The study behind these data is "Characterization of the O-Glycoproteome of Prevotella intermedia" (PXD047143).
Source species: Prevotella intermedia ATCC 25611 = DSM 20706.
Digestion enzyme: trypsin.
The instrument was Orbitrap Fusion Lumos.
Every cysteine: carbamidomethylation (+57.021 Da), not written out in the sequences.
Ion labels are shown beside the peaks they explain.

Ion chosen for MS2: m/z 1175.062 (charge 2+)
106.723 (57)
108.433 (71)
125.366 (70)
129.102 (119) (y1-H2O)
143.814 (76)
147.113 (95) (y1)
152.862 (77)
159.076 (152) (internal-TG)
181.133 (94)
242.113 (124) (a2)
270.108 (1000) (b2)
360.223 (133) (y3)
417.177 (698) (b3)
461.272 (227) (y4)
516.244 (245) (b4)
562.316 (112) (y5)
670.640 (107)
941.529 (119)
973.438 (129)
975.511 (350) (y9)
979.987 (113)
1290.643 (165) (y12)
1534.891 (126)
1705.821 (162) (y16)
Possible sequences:
1. (+26.02)-DQFVQTGEQSDIGENLTTNVK (confidence 85%)
Modifications: an acetaldehyde adduct on the N-terminus | Theoretical neutral mass: 2348.1132 Da | Bonds covered: 10 of 20 | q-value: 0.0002 | Precursor neutral mass: 2348.109 Da | Stretches of unproven order: D1-Q2, T6-Q9, S10-I12, G13-L16, N19-V20